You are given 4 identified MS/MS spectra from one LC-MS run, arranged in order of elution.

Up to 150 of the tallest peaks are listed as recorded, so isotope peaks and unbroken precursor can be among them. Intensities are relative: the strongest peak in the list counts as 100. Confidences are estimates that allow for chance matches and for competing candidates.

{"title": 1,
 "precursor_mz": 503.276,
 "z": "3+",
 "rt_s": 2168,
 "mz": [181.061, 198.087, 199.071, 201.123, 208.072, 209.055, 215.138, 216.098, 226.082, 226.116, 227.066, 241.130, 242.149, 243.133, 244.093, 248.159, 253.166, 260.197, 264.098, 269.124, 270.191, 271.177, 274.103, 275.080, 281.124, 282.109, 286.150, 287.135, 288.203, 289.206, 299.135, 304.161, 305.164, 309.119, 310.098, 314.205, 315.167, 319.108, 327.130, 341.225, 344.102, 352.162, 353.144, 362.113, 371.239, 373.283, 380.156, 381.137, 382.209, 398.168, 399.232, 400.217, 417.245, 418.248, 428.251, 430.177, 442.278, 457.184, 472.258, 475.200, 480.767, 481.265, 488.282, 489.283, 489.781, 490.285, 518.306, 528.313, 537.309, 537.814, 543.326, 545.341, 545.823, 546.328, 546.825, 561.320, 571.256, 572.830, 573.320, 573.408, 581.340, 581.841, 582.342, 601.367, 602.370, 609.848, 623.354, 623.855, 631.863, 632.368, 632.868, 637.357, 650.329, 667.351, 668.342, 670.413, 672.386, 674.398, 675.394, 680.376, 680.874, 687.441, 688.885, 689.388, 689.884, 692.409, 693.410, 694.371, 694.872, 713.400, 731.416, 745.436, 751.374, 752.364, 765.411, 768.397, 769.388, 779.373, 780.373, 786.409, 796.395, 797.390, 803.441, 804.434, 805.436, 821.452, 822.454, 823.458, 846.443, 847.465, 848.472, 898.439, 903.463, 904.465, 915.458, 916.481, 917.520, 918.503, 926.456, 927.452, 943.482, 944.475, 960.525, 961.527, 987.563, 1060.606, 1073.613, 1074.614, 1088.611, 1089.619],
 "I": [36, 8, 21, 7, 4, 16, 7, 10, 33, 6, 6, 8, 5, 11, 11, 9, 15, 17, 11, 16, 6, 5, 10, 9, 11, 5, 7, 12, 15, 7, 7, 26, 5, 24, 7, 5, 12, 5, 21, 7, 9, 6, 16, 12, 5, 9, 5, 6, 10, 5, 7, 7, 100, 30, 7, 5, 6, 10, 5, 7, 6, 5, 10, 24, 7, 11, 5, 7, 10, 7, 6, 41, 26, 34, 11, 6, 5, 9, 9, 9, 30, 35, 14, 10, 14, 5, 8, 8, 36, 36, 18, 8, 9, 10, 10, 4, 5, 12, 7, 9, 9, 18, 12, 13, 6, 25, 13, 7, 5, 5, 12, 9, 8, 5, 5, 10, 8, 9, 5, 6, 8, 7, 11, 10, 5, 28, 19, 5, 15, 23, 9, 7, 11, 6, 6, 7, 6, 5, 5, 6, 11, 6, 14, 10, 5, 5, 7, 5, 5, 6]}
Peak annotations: {"304.161": "y2 +ER", "417.245": "y3 +L", "545.341": "y4 +K", "692.409": "y5 +F", "821.452": "y6 +E", "489.283": "y7 2+ +R", "545.823": "y8 2+ +L", "581.340": "y9 2+ +A", "631.863": "y10 2+ +T", "688.885": "y11 2+ +N", "244.093": "b2 +EN", "286.150": "y2-H2O", "287.135": "y2-NH3", "399.232": "y3-H2O", "400.217": "y3-NH3", "528.313": "y4-NH3", "674.398": "y5-H2O", "803.441": "y6-H2O", "960.525": "y7-NH3", "480.767": "y7-NH3 2+", "1073.613": "y8-NH3", "537.309": "y8-NH3 2+", "572.830": "y9-NH3 2+", "623.354": "y10-NH3 2+", "680.376": "y11-NH3 2+", "226.082": "b2-H2O", "227.066": "b2-NH3", "327.130": "b3-H2O", "398.168": "b4-H2O", "667.351": "b6-H2O", "668.342": "b6-NH3", "796.395": "b7-H2O", "216.098": "a2", "215.138": "LE-CO internal", "243.133": "LE internal", "270.191": "LR internal", "442.278": "TALR internal", "305.164": "y2 iso1", "418.248": "y3 iso1", "481.265": "y7-NH3 2+ iso1", "489.781": "y7 2+ iso1", "490.285": "y7 2+ iso2", "537.814": "y8-NH3 2+ iso1", "546.328": "y8 2+ iso1", "546.825": "y8 2+ iso2", "581.841": "y9 2+ iso1", "582.342": "y9 2+ iso2", "623.855": "y10-NH3 2+ iso1", "632.368": "y10 2+ iso1", "632.868": "y10 2+ iso2", "680.874": "y11-NH3 2+ iso1", "689.388": "y11 2+ iso1", "689.884": "y11 2+ iso2", "693.410": "y5 iso1", "822.454": "y6 iso1", "823.458": "y6 iso2", "961.527": "y7-NH3 iso1", "1074.614": "y8-NH3 iso1"}
Rank 1: ENTALREFKLER with an M+2 precursor (confident)
Calculated monoisotopic mass: 1504.7998 Da; Cleavages seen: 10 of 11

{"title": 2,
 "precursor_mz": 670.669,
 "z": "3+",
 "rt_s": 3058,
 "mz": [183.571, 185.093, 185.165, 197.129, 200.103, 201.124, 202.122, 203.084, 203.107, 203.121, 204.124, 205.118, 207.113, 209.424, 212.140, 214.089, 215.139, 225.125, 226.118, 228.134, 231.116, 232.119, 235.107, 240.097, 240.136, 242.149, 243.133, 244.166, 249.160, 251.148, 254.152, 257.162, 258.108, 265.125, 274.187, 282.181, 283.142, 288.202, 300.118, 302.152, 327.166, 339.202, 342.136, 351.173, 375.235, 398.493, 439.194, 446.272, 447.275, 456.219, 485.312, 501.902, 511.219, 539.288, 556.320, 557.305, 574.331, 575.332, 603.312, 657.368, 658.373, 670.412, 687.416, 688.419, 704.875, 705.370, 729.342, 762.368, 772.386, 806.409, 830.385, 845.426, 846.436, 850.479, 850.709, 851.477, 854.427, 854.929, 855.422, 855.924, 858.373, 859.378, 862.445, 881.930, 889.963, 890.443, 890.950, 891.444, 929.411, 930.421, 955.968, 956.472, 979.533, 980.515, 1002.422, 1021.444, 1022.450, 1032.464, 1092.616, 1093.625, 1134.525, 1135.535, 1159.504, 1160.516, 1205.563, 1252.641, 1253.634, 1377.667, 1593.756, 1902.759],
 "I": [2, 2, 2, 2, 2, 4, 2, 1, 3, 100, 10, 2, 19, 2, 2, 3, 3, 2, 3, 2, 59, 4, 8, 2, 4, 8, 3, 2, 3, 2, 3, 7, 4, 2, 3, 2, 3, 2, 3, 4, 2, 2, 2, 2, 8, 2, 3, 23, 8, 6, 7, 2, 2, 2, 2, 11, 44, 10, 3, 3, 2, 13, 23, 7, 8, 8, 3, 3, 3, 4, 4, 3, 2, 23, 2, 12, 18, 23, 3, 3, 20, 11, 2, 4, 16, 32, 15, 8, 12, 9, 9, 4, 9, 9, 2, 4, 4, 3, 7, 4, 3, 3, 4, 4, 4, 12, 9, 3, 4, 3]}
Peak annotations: {"274.187": "y2 +VR", "375.235": "y3 +T", "446.272": "y4 +A", "574.331": "y5 +Q", "687.416": "y6 +L", "850.479": "y7 +Y", "1092.616": "y9 +LE", "1252.641": "y10 +C[Carbamidomethyl]", "704.875": "y11 2+ +R", "854.427": "y14 2+ +PSD", "231.116": "b2 +VM", "302.152": "b3 +A", "257.162": "y2-NH3", "556.320": "y5-H2O", "557.305": "y5-NH3", "1593.756": "y13-NH3", "845.426": "y14-H2O 2+", "203.121": "a2", "185.093": "PS internal", "200.103": "QA internal", "201.124": "TV internal", "203.084": "MA internal", "215.139": "LE-CO internal", "225.125": "LE-H2O internal", "242.149": "LQ internal", "243.133": "LE internal", "300.118": "PSD internal", "456.219": "PSDR internal", "204.124": "a2 iso1", "232.119": "b2 iso1", "447.275": "y4 iso1", "575.332": "y5 iso1", "688.419": "y6 iso1", "851.477": "y7 iso1", "854.929": "y14 2+ iso1", "1093.625": "y9 iso1", "1253.634": "y10 iso1"}
Rank 1: VMAPSDRC[Carbamidomethyl]LEYLQATVR with an M+1 precursor (confident)
Calculated monoisotopic mass: 2007.9870 Da; Cleavages seen: 11 of 16

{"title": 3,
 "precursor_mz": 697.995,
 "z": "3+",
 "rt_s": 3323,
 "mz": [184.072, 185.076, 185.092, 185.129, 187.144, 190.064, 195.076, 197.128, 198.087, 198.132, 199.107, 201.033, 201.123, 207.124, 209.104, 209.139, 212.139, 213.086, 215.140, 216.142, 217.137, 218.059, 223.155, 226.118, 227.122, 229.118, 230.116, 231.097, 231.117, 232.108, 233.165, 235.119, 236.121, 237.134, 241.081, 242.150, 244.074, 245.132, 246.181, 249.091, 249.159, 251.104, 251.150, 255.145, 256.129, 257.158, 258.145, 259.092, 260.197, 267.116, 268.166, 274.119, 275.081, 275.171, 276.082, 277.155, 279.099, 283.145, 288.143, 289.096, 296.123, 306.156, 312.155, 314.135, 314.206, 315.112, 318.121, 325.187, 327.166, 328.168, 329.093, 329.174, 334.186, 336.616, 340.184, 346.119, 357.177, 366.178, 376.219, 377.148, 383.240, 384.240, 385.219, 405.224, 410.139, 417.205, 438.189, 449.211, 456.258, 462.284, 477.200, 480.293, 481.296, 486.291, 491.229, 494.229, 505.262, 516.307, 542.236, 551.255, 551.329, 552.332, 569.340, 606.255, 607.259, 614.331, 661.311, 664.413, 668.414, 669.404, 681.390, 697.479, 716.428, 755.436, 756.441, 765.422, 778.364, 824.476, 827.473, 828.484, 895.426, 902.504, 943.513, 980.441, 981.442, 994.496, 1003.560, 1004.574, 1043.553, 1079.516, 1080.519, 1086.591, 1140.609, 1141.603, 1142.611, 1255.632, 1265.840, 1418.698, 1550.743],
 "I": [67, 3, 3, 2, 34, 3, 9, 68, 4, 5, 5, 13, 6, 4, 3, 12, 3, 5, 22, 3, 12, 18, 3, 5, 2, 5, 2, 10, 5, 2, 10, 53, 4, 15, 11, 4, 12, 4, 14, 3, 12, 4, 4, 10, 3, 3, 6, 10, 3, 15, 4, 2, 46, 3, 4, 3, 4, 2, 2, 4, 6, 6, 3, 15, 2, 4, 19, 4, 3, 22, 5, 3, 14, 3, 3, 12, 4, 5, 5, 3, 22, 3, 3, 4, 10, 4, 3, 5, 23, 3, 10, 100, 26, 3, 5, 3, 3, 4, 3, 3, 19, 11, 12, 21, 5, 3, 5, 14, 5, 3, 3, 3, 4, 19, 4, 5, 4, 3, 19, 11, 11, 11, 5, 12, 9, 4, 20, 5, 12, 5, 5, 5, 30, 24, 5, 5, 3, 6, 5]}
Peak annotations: {"246.181": "y2 +VK", "383.240": "y3 +H", "480.293": "y4 +P", "551.329": "y5 +A", "664.413": "y6 +L", "827.473": "y7 +Y", "1043.553": "y9 +TD", "1140.609": "y10 +P", "1255.632": "y11 +D", "1418.698": "y12 +Y", "218.059": "b2 +GC[Carbamidomethyl]", "275.081": "b3 +G", "346.119": "b4 +A", "542.236": "b6 +PV", "462.284": "y4-H2O", "190.064": "a2", "318.121": "a4", "226.118": "GAP internal", "268.166": "APV internal", "289.096": "C[Carbamidomethyl]GA internal", "296.123": "DPT-H2O internal", "306.156": "APH internal", "314.135": "DPT internal", "325.187": "GAPV internal", "328.168": "PVM internal", "334.186": "PHV internal", "405.224": "APHV internal", "410.139": "MYD internal", "477.200": "YDPT internal", "491.229": "PVMY internal", "606.255": "PVMYD internal", "227.122": "GAP internal iso1", "276.082": "b3 iso1", "329.174": "PVM internal iso1", "384.240": "y3 iso1", "481.296": "y4 iso1", "552.332": "y5 iso1", "607.259": "PVMYD internal iso1", "1141.603": "y10 iso1", "1142.611": "y10 iso2"}
Rank 1: GC[Carbamidomethyl]GAPVMYDPTDYLAPHVK with an M+1 precursor (confident)
Calculated monoisotopic mass: 2089.9601 Da; Cleavages seen: 14 of 18

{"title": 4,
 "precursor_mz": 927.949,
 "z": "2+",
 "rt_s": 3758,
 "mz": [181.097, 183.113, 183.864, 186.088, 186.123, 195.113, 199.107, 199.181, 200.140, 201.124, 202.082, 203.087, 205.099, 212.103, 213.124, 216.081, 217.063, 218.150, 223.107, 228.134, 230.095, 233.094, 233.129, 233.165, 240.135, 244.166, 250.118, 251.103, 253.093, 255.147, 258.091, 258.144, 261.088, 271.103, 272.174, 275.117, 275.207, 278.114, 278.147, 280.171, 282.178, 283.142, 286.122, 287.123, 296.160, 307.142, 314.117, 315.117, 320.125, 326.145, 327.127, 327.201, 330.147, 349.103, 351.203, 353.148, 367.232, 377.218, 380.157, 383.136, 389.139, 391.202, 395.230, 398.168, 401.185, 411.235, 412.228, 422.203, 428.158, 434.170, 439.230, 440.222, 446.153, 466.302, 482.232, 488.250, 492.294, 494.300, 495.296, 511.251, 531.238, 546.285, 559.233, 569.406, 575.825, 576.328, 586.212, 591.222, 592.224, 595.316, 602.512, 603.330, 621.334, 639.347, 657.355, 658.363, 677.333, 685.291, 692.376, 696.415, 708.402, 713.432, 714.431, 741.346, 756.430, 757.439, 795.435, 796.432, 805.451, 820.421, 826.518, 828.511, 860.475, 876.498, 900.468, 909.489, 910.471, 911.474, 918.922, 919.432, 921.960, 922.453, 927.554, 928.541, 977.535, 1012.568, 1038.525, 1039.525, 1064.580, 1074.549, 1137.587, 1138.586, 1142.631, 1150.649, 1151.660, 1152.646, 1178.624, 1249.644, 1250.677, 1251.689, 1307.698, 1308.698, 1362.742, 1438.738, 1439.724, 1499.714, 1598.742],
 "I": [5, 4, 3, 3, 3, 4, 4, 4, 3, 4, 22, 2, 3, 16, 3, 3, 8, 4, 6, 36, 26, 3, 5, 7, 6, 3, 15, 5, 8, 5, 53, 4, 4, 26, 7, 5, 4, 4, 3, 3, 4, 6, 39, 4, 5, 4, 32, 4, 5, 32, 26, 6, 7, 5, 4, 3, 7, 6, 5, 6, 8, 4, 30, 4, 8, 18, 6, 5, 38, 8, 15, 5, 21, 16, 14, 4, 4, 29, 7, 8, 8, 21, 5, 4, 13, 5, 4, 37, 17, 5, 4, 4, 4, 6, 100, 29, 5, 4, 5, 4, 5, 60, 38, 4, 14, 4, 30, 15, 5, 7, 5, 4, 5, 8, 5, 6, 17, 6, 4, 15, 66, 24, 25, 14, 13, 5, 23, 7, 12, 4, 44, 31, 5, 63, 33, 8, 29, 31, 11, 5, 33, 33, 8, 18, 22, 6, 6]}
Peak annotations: {"482.232": "y4", "595.316": "y5 +L", "708.402": "y6 +L", "795.435": "y7 +S", "910.471": "y8 +D", "1038.525": "y9 +Q", "1137.587": "y10 +V", "1250.677": "y11 +I", "1307.698": "y12 +G", "1438.738": "y13 +M", "1598.742": "y14 +C[Carbamidomethyl]", "511.251": "y9-NH3 2+", "586.212": "b6-H2O", "1499.714": "b15-NH3", "228.134": "a3", "918.922": "p-NH3 2+", "796.432": "y7 iso1", "911.474": "y8 iso1", "1039.525": "y9 iso1", "1138.586": "y10 iso1", "1251.689": "y11 iso1", "1308.698": "y12 iso1"}
Rank 1: SAPC[Carbamidomethyl]MGIVQDSLLGSYR with an M+1 precursor (confident)
Calculated monoisotopic mass: 1852.8812 Da; Cleavages seen: 11 of 16

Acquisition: Species: Leishmania mexicana MHOM/GT/2001/U1103. Peptides were produced with trypsin as the protease. Peptides were fragmented with HCD and the spectra were recorded on Q Exactive.